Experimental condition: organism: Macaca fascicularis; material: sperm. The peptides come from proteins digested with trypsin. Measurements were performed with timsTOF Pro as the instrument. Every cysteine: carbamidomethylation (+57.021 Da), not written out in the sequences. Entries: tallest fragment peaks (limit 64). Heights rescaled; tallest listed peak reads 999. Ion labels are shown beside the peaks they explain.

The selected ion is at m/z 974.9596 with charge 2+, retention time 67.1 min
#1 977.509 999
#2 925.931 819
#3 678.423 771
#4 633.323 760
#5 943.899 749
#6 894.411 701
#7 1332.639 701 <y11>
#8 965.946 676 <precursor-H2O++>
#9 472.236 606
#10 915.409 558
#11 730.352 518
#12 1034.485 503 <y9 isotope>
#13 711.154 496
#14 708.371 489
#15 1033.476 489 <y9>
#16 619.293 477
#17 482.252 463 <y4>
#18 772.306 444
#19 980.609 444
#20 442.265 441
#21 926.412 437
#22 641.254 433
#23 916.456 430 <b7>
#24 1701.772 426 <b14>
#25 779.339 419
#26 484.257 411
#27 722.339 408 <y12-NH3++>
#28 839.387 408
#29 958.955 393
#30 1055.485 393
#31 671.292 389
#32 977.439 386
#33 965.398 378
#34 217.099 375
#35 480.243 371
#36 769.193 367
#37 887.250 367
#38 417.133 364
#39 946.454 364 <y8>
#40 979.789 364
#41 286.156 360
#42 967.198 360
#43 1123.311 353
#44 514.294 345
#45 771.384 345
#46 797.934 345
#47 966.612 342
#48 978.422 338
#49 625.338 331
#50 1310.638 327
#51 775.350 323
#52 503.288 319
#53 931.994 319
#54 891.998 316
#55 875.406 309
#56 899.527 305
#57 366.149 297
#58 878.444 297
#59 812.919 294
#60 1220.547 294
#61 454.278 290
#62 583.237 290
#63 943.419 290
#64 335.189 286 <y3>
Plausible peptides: {"VPYEQLWSTAYEFSTK": "90%"}
Modifications: none | Theoretical neutral mass: 1947.9254 Da | Cleavages seen: 6 of 15 | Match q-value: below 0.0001 | Observed mass: 1947.905 Da | Order not fixed by the main ion series: V1-Q5, L6-W7, T9-E12, T15-K16